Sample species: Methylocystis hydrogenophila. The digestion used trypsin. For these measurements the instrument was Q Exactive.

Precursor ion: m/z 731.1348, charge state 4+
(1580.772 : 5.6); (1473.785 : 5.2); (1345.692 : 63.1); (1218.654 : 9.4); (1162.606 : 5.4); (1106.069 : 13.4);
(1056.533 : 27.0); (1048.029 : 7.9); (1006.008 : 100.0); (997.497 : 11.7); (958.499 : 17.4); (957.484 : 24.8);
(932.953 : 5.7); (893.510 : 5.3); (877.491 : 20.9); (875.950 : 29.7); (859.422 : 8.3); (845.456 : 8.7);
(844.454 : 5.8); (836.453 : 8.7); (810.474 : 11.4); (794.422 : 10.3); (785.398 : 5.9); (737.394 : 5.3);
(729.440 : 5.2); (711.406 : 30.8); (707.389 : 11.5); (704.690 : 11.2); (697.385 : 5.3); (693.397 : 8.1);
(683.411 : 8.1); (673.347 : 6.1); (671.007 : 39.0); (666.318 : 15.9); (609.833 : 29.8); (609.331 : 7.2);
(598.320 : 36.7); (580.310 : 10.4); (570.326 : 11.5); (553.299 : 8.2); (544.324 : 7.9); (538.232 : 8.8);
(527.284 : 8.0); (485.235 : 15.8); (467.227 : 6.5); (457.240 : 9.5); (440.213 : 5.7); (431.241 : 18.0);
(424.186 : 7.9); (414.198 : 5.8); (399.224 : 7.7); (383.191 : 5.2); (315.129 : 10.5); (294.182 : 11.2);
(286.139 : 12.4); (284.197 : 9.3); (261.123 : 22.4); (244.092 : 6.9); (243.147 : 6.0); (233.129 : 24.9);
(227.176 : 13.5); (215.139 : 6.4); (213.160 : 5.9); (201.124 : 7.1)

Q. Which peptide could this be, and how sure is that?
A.
1) AGADGLLIVTPYYNKPNQEGLYLHFK	99%

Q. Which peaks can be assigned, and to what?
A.
mz,ion
1006.01,y_16²⁺
1345.69,y_11
671.01,y_16³⁺
598.32,b_7
711.41,b_8
875.95,y_14²⁺
1056.53,y_17²⁺
233.13,int. PY-CO
957.48,y_15²⁺
261.12,int. PY
877.49,y_7
431.24,y_3
958.50,b_18²⁺
485.24,b_6
227.18,int. LL
1106.07,y_18²⁺
286.14,int. DGL
997.50,y_16-NH3²⁺
570.33,a_7
707.39,y_5
810.47,b_9
704.69,y_17³⁺
294.18,y_2
315.13,b_4
580.31,b_7-H2O
794.42,y_13²⁺
457.24,a_6
284.20,int. GLL
538.23,int. PYYN
693.40,b_8-H2O
683.41,a_8
424.19,int. PYY
544.32,y_4
399.22,int. DGLL
201.12,int. VT
244.09,int. GAD
467.23,b_6-H2O
673.35,y_11²⁺
243.15,int. NK
213.16,int. IV
1162.61,y_19²⁺
893.51,b_10-H2O
737.39,y_12²⁺
1473.79,y_12